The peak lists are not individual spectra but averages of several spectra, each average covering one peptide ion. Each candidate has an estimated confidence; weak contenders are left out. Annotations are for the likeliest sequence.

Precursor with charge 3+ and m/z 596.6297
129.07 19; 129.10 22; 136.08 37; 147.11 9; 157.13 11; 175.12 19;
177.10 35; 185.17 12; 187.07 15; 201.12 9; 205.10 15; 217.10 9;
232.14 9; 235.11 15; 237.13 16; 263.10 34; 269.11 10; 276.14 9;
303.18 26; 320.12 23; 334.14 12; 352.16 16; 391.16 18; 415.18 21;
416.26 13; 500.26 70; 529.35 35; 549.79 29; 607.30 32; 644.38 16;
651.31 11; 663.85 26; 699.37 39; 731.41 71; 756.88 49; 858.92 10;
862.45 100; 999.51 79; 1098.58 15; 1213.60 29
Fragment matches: 862.45 (y8) | 999.51 (y9) | 731.41 (y7) | 500.26 (y9++) | 756.88 (y14++) | 699.37 (y13++) | 529.35 (y5) | 177.10 (int GF-CO) | 263.10 (int FD) | 607.30 (y11++) | 1213.60 (y11) | 549.79 (y10++) | 303.18 (y3) | 663.85 (y12++) | 320.12 (int GFD) | 415.18 (int DAID) | 175.12 (y1) | 129.07 (b2) | 391.16 (b4) | 237.13 (int VH) | 352.16 (int DVH) | 644.38 (y6) | 205.10 (int GF) | 235.11 (int FD-CO) | 1098.58 (y10) | 187.07 (int DA) | 416.26 (y4) | 334.14 (int FDA) | 269.11 (int HM) | 858.92 (y16++) | 276.14 (b3) | 232.14 (y2)
Peptide call: AGFDAIDVHMSDLLAGR
Probability: 99%
Next best: nothing close
Modified residues: none
Elemental formula: C77H122N22O25S
Calculated monoisotopic mass: 1786.8672 Da
Explained intensity: 89%
Cleavages seen: 16 of 16

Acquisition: The origin of the sample is Escherichia coli. MS2 fragmentation method: HCD.